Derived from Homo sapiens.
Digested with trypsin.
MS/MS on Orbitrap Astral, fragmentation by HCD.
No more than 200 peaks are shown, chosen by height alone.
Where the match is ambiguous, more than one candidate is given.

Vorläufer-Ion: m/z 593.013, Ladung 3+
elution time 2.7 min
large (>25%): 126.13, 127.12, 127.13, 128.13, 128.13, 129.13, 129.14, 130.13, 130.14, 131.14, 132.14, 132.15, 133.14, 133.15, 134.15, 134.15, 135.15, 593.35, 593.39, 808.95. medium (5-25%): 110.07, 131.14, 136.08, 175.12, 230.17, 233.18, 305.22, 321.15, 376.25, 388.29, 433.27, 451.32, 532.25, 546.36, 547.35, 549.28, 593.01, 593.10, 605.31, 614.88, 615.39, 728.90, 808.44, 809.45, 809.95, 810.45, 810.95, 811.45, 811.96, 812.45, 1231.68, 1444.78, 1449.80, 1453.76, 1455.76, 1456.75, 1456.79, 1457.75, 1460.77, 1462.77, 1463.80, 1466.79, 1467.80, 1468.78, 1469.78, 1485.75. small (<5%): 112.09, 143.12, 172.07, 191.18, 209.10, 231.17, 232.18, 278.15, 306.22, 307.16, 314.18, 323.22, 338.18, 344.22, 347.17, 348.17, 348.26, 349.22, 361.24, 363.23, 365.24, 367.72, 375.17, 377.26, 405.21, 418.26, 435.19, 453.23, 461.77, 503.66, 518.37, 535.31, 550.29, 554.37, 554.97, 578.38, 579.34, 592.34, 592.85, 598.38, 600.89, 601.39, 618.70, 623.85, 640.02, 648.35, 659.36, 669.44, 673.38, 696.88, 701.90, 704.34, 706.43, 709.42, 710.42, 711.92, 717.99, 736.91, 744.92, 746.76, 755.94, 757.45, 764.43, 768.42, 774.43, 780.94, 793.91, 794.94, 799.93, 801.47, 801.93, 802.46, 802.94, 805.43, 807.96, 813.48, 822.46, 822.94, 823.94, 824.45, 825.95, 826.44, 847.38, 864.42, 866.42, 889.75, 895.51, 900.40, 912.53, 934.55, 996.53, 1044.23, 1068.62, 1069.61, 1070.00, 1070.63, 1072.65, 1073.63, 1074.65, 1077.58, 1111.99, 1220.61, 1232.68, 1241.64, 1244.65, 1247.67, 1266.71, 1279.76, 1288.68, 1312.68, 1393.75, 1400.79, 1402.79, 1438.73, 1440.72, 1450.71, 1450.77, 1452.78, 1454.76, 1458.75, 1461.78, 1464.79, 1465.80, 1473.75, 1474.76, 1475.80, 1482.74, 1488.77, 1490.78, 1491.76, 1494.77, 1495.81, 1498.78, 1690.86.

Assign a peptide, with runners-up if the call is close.
[TMTpro]-AGIYSK[TMTpro]PGGYR (prob. 99%)

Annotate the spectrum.
- 112.09: imm. R-NH3
- 126.13: tag reporter
- 127.12: tag reporter
- 127.13: tag reporter
- 128.13: tag reporter
- 128.13: tag reporter
- 129.13: tag reporter
- 129.14: tag reporter
- 130.13: tag reporter
- 130.14: tag reporter
- 131.14: tag reporter
- 131.14: tag reporter
- 132.14: tag reporter
- 132.15: tag reporter
- 133.14: tag reporter
- 133.15: tag reporter
- 134.15: tag reporter
- 134.15: tag reporter
- 135.15: tag reporter
- 136.08: imm. Y
- 175.12: y1
- 321.15: y2-NH3
- 338.18: y2
- 348.26: a1
- 375.17: int(PGGY)
- 376.25: b1
- 377.26: b1 13C
- 433.27: b2
- 518.37: a3
- 532.25: y5-NH3
- 546.36: b3
- 549.28: y5
- 550.29: y5 13C
- 593.01: precursor 3+
- 614.88: b6 2+
- 709.42: b4
- 710.42: b4 13C
- 711.92: b9-NH3 2+
- 1231.68: y8
- 1232.68: y8 13C

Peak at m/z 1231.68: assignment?
Identity of m/z 1231.68: y8 - the last 8 residues (YSKPGGYR), charge 1+.